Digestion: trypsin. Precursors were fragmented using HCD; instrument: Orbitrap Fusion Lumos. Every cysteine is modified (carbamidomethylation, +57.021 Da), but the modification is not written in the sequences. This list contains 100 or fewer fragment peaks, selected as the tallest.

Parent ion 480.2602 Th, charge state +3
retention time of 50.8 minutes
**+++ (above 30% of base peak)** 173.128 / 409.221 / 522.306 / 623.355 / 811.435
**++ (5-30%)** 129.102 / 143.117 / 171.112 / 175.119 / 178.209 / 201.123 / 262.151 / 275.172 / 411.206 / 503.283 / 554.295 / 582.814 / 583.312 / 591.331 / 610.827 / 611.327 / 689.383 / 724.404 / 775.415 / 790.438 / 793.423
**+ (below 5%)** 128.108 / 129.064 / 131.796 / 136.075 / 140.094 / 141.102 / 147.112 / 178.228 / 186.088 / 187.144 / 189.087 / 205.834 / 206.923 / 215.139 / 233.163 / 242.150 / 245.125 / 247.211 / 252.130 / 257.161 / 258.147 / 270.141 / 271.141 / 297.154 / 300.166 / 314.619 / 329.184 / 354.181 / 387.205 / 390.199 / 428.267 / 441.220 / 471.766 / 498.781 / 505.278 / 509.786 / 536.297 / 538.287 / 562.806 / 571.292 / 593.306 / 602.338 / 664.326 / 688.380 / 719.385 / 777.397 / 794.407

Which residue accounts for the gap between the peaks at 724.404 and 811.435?
The spacing of 87.031 matches serine (S), whose residue mass is 87.032.

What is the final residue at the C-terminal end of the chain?
Arginine, i.e. R.

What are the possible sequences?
{"SLQGK[+114.0429]STTLFSR": 0.99}

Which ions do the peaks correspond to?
{"173.128": "a2", "175.119": "y1", "186.088": "int QG", "187.144": "int TL-CO", "189.087": "int ST", "201.123": "b2", "215.139": "int TL", "242.150": "int LQ", "245.125": "y2-NH3", "262.151": "y2", "300.166": "int GK[+114.0429]", "329.184": "b3", "409.221": "y3", "505.278": "y4-NH3", "522.306": "y4", "610.827": "y10-H2O 2+", "611.327": "y10-H2O 2+ M+1", "623.355": "y5", "724.404": "y6", "793.423": "y7-H2O", "794.407": "y7-NH3", "811.435": "y7"}

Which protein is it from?
ATP-citrate synthase (ACLY, P53396), residues 484 to 495.

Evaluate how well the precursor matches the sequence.
The m/z calculates to 480.2598, so the error is +0.8 ppm.

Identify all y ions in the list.
y1, y2, y3, y4, y5, y6 and y7.

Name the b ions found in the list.
b2 and b3.